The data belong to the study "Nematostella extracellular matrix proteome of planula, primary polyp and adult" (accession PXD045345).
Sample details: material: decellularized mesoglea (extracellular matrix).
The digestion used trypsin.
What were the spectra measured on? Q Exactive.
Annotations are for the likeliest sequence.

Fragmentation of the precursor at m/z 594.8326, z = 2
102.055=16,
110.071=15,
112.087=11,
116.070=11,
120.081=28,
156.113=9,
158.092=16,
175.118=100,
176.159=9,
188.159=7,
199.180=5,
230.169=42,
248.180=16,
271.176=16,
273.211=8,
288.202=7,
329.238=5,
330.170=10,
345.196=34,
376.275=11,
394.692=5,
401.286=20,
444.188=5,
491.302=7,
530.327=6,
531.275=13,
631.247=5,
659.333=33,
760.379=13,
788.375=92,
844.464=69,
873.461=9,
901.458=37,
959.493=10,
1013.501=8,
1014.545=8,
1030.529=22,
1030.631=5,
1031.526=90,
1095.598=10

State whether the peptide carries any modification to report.
Yes; a TMT 6/10/11-plex tag on the N-terminus.

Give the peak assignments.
{"y1+": 175.118, "y2+": 288.202, "y3+": 401.286, "y4+": 530.327, "y6+": 844.464, "b1+": 345.196, "b2+": 531.275, "b3+": 659.333, "b4+": 788.375, "b5+": 901.458, "b6+": 1014.545, "y1-NH3+": 158.092, "y2-NH3+": 271.176, "a4+": 760.379, "a5+": 873.461, "int. WQE": 444.188, "E immonium": 102.055, "R-NH3 immonium": 112.087, "cleaved tag": 230.169}

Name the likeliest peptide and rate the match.
[+229.1629]-DWQEIIR
Est. probability: 99%
Also possible: n/a

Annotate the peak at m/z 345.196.
m/z 345.196 is assigned as b1+, that is, the first residue (D), charge 1+.

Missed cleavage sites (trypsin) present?
No missed cleavages.

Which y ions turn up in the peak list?
y1, y2, y3, y4 and y6.

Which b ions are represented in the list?
b1, b2, b3, b4, b5 and b6.